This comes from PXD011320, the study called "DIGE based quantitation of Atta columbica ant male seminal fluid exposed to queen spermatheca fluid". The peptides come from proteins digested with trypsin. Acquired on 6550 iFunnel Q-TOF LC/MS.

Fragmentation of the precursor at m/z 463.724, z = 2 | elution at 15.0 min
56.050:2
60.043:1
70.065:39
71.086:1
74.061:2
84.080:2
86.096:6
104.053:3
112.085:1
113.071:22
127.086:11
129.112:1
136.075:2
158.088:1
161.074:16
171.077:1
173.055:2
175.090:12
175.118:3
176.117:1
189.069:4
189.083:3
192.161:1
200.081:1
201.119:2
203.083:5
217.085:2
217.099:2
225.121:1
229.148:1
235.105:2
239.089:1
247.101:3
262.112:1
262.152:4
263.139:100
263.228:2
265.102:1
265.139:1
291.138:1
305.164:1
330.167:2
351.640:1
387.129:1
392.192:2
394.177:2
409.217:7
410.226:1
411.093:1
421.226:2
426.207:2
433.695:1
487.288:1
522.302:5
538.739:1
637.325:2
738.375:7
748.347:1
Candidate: GMTDLFSR, 0.90
Formula: C39H63N11O13S | Calculated monoisotopic mass: 925.4328 Da | Explained intensity: 22% | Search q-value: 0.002 | Order taken from the database: G1-M2
Peak assignments: immonium S 60.04; immonium T 74.06; immonium L/I 86.10; immonium M 104.05; immonium R 129.11; a2 161.07; y1 175.12; b2 189.07; y2 262.15; internal-TDL 330.17; b4-H2O 387.13; y3-NH3 392.19; y3 409.22; y7-H2O(2+) 426.21; y4 522.30; y5 637.33; y6 738.38